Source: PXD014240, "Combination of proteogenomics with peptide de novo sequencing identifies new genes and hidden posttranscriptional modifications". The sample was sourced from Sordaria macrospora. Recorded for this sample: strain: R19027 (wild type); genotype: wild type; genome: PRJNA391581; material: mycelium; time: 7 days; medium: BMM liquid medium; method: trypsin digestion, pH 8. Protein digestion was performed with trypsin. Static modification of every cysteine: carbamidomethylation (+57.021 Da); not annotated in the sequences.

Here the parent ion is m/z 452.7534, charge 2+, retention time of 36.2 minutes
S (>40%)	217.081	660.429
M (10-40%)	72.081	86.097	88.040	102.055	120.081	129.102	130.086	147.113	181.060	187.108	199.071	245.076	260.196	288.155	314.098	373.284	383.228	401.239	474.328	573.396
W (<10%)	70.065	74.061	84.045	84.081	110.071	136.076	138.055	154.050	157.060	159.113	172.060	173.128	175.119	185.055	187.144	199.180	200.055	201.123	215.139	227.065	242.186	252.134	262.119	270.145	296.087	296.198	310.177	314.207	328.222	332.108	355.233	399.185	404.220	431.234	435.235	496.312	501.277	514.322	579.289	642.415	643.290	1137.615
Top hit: DESVTLLK, 99%
Molecular formula: C39H69N9O15
Monoisotopic mass: 903.4913 Da
Organism: Sordaria macrospora
Order not fixed by the main ion series: D1-E2
Matched peaks: 72.081 (imm V), 74.061 (imm T), 84.045 (imm E-H2O), 84.081 (imm K-NH3), 86.097 (imm L/I), 88.040 (a1), 102.055 (imm E), 129.102 (y1-H2O), 130.086 (y1-NH3), 147.113 (y1), 159.113 (int(SV-CO)), 173.128 (int(VT-CO)), 187.108 (int(SV)), 187.144 (int(TL-CO)), 201.123 (int(VT)), 215.139 (int(TL)), 217.081 (a2), 227.065 (b2-H2O), 242.186 (y2-H2O), 245.076 (b2), 260.196 (y2), 270.145 (int(SVT-H2O)), 288.155 (int(SVT)), 296.198 (int(VTL-H2O)), 314.098 (b3-H2O), 314.207 (int(VTL)), 328.222 (int(TLL)), 332.108 (b3), 373.284 (y3), 401.239 (int(SVTL)), 474.328 (y4), 573.396 (y5), 642.415 (y6-H2O), 660.429 (y6)